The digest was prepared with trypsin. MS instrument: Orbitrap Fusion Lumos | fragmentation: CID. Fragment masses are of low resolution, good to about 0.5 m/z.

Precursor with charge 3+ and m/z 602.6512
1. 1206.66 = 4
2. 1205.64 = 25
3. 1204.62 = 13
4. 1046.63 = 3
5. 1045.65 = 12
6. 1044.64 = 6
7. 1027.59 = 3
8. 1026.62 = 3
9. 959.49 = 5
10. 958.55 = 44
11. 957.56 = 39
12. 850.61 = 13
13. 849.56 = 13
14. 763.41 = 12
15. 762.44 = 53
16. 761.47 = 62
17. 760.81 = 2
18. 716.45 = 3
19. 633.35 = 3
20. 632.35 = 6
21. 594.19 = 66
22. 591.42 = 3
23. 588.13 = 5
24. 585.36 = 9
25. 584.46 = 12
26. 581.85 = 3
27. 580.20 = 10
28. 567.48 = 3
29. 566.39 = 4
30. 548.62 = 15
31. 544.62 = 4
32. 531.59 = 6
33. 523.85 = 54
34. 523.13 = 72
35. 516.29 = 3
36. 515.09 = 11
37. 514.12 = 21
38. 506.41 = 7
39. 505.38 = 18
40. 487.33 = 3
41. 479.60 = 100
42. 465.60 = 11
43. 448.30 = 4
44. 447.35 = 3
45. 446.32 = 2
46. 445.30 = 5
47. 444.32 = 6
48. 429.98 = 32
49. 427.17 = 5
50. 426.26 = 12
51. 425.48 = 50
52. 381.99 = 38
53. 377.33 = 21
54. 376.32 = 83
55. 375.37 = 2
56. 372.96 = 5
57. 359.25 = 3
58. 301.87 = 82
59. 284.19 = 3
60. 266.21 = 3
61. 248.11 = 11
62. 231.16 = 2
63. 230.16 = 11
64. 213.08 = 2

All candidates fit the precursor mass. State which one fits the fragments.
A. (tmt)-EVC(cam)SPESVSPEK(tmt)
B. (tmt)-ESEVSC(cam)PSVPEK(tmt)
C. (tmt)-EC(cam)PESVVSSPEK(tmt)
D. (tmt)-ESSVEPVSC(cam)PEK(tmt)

(tmt)-ESSVEPVSC(cam)PEK(tmt) (D).

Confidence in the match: firm
Fragment annotation:
301.87 y(3)^2+
359.25 b(1)
376.32 y(1)
377.33 y(1) 13C
381.99 y(4)^2+
425.48 y(5)^2+
429.98 b(6)^2+
446.32 b(2)
479.60 b(7)^2+
487.33 y(2)-H2O
505.38 y(2)
506.41 y(2) 13C
523.13 b(8)^2+ or y(7)^2+
584.46 y(3)-H2O
588.13 y(8)^2+
632.35 b(4)
633.35 b(4) 13C
761.47 b(5)
762.44 y(4)
763.41 y(4) 13C
849.56 y(5)
957.56 b(7)
1026.62 b(8)-H2O
1027.59 y(7)-H2O
1044.64 b(8)
1045.65 y(7)
1046.63 y(7) 13C
1204.62 b(9)